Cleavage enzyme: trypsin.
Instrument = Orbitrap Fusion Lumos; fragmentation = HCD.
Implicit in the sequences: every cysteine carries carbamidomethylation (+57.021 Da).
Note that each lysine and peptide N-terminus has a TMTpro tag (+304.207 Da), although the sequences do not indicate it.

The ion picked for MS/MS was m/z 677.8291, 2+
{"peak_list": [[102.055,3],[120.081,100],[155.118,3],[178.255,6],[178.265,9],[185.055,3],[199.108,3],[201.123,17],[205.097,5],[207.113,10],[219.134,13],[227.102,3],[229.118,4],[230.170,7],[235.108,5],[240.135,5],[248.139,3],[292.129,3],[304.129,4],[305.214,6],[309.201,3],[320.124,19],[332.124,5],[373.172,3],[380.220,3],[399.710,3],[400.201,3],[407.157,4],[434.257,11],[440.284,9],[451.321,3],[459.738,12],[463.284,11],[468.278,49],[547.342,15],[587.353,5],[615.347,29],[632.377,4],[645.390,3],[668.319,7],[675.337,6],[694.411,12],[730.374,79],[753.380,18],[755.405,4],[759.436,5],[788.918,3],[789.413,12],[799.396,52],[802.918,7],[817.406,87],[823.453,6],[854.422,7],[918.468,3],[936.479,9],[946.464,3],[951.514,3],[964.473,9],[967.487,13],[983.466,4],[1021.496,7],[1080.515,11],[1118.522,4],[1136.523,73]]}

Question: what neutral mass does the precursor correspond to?
1353.644 Da [(m/z − 1.00728) × 2].

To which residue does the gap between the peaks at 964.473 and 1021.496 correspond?
A residue mass of 57.021, that of glycine (G), matches the observed gap of 57.023.

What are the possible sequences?
1. YFDSFGDLS: 0.99

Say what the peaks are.
120.081 F immonium; 201.123 y2-H2O+; 205.097 internal FG; 207.113 internal SF-CO; 219.134 y2+; 229.118 internal DL; 235.108 internal SF; 292.129 internal SFG; 305.214 whole tag; 320.124 internal FGD; 373.172 y4-H2O+; 407.157 internal DSFG; 440.284 a1+; 468.278 b1+; 587.353 a2+; 615.347 b2+; 730.374 b3+; 789.413 a4+; 799.396 b4-H2O+; 817.406 b4+; 936.479 a5+; 946.464 b5-H2O+; 964.473 b5+; 1021.496 b6+; 1118.522 b7-H2O+; 1136.523 b7+

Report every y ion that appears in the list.
y2.

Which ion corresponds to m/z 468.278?
Ion b1+ is the peak at m/z 468.278: the first residue (Y), charge 1+.

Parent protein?
Hemoglobin subunit beta-2 (Hbb-b2, P02089), residues 42 to 50; it is shared, with other genes numbering 6.

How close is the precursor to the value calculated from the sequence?
Calculated m/z 677.8279 implies an error of +1.7 ppm.